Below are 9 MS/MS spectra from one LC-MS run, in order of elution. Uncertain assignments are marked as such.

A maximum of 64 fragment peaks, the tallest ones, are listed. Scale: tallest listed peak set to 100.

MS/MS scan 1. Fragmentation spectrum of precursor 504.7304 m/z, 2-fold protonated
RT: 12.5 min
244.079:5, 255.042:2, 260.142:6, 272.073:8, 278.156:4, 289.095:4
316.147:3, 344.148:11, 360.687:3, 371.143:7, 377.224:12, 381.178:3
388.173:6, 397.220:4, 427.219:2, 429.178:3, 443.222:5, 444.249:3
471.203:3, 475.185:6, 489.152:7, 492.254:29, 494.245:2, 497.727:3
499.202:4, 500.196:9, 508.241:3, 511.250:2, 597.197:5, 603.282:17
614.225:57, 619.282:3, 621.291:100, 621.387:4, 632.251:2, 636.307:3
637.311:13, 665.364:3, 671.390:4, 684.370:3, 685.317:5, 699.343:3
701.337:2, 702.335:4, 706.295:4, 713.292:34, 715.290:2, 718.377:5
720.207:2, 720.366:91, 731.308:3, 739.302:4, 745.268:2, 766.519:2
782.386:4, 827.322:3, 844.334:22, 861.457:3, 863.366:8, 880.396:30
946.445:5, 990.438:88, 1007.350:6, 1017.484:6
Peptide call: QC(cam)VQ(deam)DVMK
Confidence: 99%
Alternative assignments: nothing close
Molecular formula: C40H69N11O15S2; Monoisotopic mass: 1007.4416 Da; Precursor error: +4.6 ppm; Taxon: Phytophthora nicotianae
Explained peaks: [(260.142, "y2-H2O"), (272.073, "b2-NH3"), (278.156, "y2"), (289.095, "b2"), (344.148, "internal VQ(deam)D"), (360.687, "y6^2+"), (371.143, "b3-NH3"), (377.224, "y3"), (388.173, "b3"), (492.254, "y4"), (499.202, "b4-H2O"), (603.282, "y5-H2O"), (614.225, "b5-H2O"), (621.291, "y5"), (713.292, "b6-H2O"), (720.366, "y6"), (731.308, "b6"), (844.334, "b7-H2O"), (863.366, "y7-NH3"), (880.396, "y7")]

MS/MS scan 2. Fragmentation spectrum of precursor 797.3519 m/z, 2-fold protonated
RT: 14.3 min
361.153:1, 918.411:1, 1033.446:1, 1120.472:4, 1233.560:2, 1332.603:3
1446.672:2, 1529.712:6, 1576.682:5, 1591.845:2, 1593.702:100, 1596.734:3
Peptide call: M(ox)NVISDQEHDFSR
Confidence: 90%
Alternative assignments: nothing close
Molecular formula: C65H100N20O25S; Monoisotopic mass: 1592.6889 Da; Precursor error: +0.2 ppm
Explained peaks: [(361.153, "b3"), (918.411, "y7"), (1033.446, "y8"), (1120.472, "y9"), (1233.560, "y10"), (1446.672, "y12"), (1593.702, "parent")]

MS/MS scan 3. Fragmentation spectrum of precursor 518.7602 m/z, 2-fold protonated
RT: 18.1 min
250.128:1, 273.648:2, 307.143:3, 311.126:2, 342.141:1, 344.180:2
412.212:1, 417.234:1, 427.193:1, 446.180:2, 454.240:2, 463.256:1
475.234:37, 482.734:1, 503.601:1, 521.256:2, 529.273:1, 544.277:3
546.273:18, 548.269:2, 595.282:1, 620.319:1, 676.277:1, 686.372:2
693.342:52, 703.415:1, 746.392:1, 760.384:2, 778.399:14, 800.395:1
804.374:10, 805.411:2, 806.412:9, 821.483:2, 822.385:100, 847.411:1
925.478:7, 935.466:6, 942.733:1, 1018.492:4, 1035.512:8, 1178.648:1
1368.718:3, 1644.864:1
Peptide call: TLEFAPAC(cam)K
Confidence: 99%
Alternative assignments: nothing close
Molecular formula: C46H73N11O14S; Monoisotopic mass: 1035.5059 Da; Precursor error: -0.1 ppm
Explained peaks: [(307.143, "y2"), (344.180, "b3"), (475.234, "y4"), (544.277, "b5-H2O"), (546.273, "y5"), (693.342, "y6"), (804.374, "y7-H2O"), (822.385, "y7"), (935.466, "y8")]

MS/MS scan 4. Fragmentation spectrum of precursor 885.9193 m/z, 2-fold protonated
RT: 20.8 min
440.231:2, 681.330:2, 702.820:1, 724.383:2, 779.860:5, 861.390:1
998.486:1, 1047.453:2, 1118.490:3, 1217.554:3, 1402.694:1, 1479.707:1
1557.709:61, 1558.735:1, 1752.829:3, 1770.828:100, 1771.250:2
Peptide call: NVPGWVAGQ(deam)SPYHSDR
Confidence: 85%
Alternative assignments: nothing close
Molecular formula: C78H111N23O25; Monoisotopic mass: 1769.8121 Da; Precursor error: +6.7 ppm
Explained peaks: [(440.231, "internal VPGW"), (724.383, "b7"), (861.390, "y7"), (1047.453, "y9"), (1118.490, "y10"), (1217.554, "y11"), (1557.709, "y14"), (1770.828, "parent")]

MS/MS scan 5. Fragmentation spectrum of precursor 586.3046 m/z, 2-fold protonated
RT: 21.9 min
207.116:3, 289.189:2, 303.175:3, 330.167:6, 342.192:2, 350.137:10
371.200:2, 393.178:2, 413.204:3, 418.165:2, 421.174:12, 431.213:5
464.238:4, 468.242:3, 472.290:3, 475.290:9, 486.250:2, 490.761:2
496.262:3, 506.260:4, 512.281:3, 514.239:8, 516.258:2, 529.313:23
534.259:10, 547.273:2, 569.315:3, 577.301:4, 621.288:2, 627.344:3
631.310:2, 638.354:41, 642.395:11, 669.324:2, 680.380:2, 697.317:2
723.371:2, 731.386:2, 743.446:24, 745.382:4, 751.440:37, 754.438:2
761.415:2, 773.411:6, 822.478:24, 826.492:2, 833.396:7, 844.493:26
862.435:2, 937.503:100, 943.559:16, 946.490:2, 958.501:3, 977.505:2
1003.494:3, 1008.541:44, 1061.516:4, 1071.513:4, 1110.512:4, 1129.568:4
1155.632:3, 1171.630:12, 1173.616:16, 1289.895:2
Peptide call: YAN(deam)ALYSVAAK
Confidence: 99%
Alternative assignments: nothing close
Molecular formula: C54H82N12O17; Monoisotopic mass: 1170.5921 Da; Precursor error: +2.2 ppm; Taxon: Phytophthora nicotianae
Explained peaks: [(207.116, "a2"), (289.189, "y3"), (350.137, "b3"), (393.178, "a4"), (421.174, "b4"), (475.290, "y5"), (496.262, "y10-NH3^2+"), (506.260, "a5"), (534.259, "b5"), (577.301, "parent-H2O^2+"), (638.354, "y6"), (669.324, "a6"), (697.317, "b6"), (751.440, "y7"), (822.478, "y8"), (937.503, "y9"), (1008.541, "y10")]

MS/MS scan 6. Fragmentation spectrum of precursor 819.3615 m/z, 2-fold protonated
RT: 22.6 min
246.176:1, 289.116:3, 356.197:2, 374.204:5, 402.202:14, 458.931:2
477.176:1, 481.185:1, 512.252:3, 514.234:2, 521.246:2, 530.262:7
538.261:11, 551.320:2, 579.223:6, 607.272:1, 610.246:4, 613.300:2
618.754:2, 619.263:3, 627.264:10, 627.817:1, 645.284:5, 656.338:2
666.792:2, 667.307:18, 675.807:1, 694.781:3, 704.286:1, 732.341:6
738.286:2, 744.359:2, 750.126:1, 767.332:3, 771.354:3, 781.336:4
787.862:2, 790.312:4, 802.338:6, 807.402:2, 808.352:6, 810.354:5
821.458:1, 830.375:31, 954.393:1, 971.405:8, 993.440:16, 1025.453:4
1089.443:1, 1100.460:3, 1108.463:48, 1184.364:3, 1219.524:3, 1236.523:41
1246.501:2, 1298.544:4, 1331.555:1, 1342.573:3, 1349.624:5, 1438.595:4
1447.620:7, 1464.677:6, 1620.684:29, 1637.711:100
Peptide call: SSNLQDYYEYEAR
Confidence: 99%
Alternative assignments: nothing close
Molecular formula: C71H100N18O27; Monoisotopic mass: 1636.7005 Da; Precursor error: +4.8 ppm
Explained peaks: [(289.116, "b3"), (356.197, "internal NLQ"), (374.204, "a4"), (402.202, "b4"), (512.252, "b5-H2O"), (521.246, "y4-NH3"), (530.262, "b5"), (538.261, "y4"), (610.246, "y9-NH3^2+"), (618.754, "y9^2+"), (645.284, "b6"), (666.792, "y10-NH3^2+"), (667.307, "y5"), (732.341, "y11^2+"), (767.332, "y12-NH3^2+"), (808.352, "b7"), (810.354, "parent-H2O^2+"), (830.375, "y6"), (954.393, "b8-NH3"), (971.405, "b8"), (993.440, "y7"), (1100.460, "b9"), (1108.463, "y8"), (1236.523, "y9"), (1246.501, "b10-NH3"), (1349.624, "y10"), (1637.711, "parent")]

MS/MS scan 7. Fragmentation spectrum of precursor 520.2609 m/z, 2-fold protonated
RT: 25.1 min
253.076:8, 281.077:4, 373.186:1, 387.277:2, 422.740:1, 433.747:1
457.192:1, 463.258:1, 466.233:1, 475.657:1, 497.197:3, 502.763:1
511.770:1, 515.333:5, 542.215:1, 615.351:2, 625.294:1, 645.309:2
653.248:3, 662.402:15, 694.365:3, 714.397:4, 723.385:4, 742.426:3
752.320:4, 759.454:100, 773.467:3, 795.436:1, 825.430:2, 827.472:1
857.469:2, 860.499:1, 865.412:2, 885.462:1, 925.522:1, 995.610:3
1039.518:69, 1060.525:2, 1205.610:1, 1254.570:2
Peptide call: C(pyrocam)HPFQVLR
Confidence: 75%
Alternative assignments: nothing close
Explained peaks: [(253.076, "a2"), (281.077, "b2"), (373.186, "internal PFQ"), (387.277, "y3"), (515.333, "y4"), (653.248, "b5"), (662.402, "y5"), (742.426, "y6-NH3"), (752.320, "b6"), (759.454, "y6"), (865.412, "b7"), (1039.518, "parent")]

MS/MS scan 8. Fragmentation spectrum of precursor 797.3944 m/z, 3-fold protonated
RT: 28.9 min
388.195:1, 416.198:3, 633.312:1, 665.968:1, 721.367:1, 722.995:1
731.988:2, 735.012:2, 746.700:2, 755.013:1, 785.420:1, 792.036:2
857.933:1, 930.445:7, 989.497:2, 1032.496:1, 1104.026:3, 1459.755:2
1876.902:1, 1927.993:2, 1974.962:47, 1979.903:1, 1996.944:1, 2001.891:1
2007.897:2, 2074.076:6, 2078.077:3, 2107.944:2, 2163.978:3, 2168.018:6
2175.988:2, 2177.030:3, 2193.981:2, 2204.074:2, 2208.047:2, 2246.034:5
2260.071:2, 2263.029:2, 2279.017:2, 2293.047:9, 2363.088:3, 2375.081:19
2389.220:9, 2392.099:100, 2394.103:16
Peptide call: EGQFGGVVIDKDLTPAEEEEVK as its M+1 isotope
Confidence: 45%
Alternative assignments: EGQ(deam)FGGVVIDKDLTPAEEEEVK (prob. 10%)
The extra dalton could be deamidation or an isotope peak.
Explained peaks, assuming the first: [(633.312, "y5"), (721.367, "b14-H2O^2+"), (930.445, "y8"), (1459.755, "b14"), (1927.993, "y18"), (1996.944, "b19-H2O")]

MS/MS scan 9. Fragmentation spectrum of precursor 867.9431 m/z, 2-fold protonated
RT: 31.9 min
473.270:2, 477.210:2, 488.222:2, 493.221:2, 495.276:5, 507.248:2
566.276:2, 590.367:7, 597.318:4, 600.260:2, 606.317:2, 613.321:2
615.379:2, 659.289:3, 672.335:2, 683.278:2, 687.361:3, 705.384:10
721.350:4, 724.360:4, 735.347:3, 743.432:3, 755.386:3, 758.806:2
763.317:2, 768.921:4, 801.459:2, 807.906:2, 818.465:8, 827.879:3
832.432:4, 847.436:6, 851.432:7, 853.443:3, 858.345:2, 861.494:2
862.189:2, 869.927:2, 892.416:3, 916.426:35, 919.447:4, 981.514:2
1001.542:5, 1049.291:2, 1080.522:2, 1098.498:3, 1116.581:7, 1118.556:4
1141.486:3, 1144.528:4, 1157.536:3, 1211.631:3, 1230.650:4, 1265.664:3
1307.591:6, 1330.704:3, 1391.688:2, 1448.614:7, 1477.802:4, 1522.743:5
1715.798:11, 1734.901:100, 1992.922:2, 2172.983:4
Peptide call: VLTLYDIPM(ox)EPAEAR as its M+1 isotope
Confidence: 70%
Alternative assignments: nothing close
Explained peaks: [(672.335, "y6"), (687.361, "b6-H2O"), (705.384, "b6"), (818.465, "b7"), (916.426, "y8"), (1144.528, "y10"), (1307.591, "y11")]

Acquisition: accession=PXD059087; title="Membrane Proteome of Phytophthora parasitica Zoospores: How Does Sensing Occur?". The sample analysed here came from Phytophthora nicotianae. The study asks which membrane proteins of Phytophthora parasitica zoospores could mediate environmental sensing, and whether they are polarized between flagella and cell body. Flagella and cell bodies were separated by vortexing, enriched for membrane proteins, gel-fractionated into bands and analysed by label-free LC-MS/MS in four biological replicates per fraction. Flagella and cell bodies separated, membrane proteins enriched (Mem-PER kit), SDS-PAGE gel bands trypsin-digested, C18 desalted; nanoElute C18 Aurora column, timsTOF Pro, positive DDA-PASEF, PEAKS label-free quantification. Sample conditions: material: zoospore flagella membrane fraction; time: zoospore stage; medium: V8 liquid medium, then 2% water agar for 7 days, zoospores released in water; extract: membrane-enriched (Mem-PER), SDS-PAGE gel band in-gel tryptic digest. The digesting enzyme was trypsin. These spectra were measured on timsTOF Pro.